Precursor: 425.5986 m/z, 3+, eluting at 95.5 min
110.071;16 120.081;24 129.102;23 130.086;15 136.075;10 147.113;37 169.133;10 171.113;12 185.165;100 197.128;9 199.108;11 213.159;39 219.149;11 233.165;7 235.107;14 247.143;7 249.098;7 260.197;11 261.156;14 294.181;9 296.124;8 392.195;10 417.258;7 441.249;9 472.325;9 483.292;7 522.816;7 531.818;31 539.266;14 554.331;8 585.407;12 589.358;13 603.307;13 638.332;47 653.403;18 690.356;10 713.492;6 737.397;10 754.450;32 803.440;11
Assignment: VLPDHNLLLIK
Confidence: firm
Mods: none; Bonds covered: 5 of 10; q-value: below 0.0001; From protein: Large ribosomal subunit protein uL3 (rplC, A0A139L2X3); Position in protein: 180-190; Measured neutral mass: 1273.774 Da; Residues the ladder does not order: V1-L2, D4-H5, N6-L9
Peak labels:
147.113: y1 +K
260.197: y2 +I
713.492: y6
483.292: y8++ +DH
531.818: y9++ +P
213.159: b2 +VL
129.102: y1-H2O
130.086: y1-NH3
522.816: y9-H2O++
185.165: a2
690.356: int. PDHNLL
110.071: immonium H

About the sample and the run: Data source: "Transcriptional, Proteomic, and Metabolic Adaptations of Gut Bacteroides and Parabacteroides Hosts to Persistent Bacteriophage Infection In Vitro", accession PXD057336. The proteins were cleaved with trypsin. Acquisition details: instrument Orbitrap Exploris 480, fragmentation HCD.